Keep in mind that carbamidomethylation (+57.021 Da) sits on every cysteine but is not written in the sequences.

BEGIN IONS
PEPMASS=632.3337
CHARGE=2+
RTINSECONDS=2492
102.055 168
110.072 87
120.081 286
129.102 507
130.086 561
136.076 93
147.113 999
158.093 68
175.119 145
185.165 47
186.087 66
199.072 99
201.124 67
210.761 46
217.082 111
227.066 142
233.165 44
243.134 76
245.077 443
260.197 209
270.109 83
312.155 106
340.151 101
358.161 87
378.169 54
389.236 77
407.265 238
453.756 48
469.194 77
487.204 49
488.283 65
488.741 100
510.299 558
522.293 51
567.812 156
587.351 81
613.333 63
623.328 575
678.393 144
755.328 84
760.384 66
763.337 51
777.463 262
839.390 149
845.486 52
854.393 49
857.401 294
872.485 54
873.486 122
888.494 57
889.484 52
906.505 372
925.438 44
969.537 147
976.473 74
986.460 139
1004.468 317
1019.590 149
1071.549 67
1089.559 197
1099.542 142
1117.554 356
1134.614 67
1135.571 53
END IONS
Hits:
1. EDIEVRDFLK (near certain)
Modified residues: none; Molecular formula: C56H90N14O19; Mass error: +1.7 ppm; Share of listed intensity explained: 80%; Cleavages seen: 9 of 9; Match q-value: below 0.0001; Source protein: Small ribosomal subunit protein uS3 (rpsC, Q0K625); Location: 35-44; Observed mass: 1262.653 Da; Stretches of unproven order: none
Ion assignments:
a1	102.06
imm F	120.08
y1-H2O	129.10
y1-NH3	130.09
y1	147.11
a2	217.08
b2-H2O	227.07
IE internal	243.13
b2	245.08
y2	260.20
b3-H2O	340.15
b3	358.16
y6++	389.24
y3	407.27
y7++	453.76
b4-H2O	469.19
b4	487.20
y8++	510.30
y4	522.29
y9++	567.81
prec-H2O++	623.33
y5	678.39
y6	777.46
b7-H2O	839.39
b7	857.40
y7-H2O	888.49
y7-NH3	889.48
y7	906.51
a8	976.47
b8-H2O	986.46
b8	1004.47
y8	1019.59
a9	1089.56
b9-H2O	1099.54
b9	1117.55
y9	1134.61

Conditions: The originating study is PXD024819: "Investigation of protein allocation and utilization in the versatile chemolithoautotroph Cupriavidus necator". The sample material stems from Cupriavidus necator H16. The sample: strain: H16 (DSM 428); genome: GCA_000009285.2; material: whole cells; setting: chemostat steady state; medium: minimal medium, ammonium limitation (fructose carbon source); dilution rate: 0.25 per hour. Enzyme used for proteolysis: trypsin. Peptides were fragmented with HCD and the spectra were recorded on Q Exactive HF.